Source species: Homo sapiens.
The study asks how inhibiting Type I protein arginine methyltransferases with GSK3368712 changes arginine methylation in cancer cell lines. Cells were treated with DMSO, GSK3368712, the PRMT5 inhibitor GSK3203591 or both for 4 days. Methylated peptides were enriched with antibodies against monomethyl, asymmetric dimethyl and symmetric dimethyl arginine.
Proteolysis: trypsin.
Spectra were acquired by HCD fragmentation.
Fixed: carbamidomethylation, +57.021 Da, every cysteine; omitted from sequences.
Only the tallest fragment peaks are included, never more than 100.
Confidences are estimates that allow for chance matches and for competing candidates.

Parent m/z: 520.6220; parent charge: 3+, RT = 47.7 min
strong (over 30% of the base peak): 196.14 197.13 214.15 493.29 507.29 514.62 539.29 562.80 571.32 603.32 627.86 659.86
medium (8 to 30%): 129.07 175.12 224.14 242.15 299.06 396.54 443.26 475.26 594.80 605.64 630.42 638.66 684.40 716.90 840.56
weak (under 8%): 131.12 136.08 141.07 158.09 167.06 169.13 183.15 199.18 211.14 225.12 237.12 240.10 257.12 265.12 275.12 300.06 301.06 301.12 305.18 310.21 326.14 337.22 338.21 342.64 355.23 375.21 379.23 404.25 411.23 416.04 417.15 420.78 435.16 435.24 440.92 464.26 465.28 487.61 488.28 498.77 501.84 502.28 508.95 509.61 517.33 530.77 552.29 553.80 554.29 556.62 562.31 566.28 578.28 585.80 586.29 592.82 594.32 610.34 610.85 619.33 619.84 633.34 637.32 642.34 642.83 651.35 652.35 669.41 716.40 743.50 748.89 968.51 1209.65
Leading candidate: QLIQQQR(+28.03)AMLM(+15.99)R (moderate, 75%); else QLIQQQR(+28.03)AM(+15.99)LMR (very weak, 15%)
The site of the modification is ambiguous.
Taxon: Homo sapiens | Neutral mass: 1558.844 Da
Assignments (best match):
158.09 → y1-NH3+
175.12 → y1+
214.15 → a2+
224.14 → b2-H2O+
225.12 → b2-NH3+
242.15 → b2+
337.22 → b3-H2O+
338.21 → b3-NH3+
355.23 → b3+
379.23 → y6-CH4SO++
411.23 → y6++
435.24 → y3+
443.26 → y7-CH4SO++
465.28 → b4-H2O+
475.26 → y7++
502.28 → y4-CH4SO+
507.29 → y8-CH4SO++
514.62 → precursor-H2O+++
530.77 → y8-NH3++
539.29 → y8++
566.28 → y4+
571.32 → y9-CH4SO++
594.80 → y9-NH3++
603.32 → y9++
610.85 → b10-H2O++
627.86 → y10-CH4SO++
637.32 → y5+
651.35 → y10-NH3++
659.86 → y10++
684.40 → y11-CH4SO++
716.40 → y11++
716.90 → y11++ 13C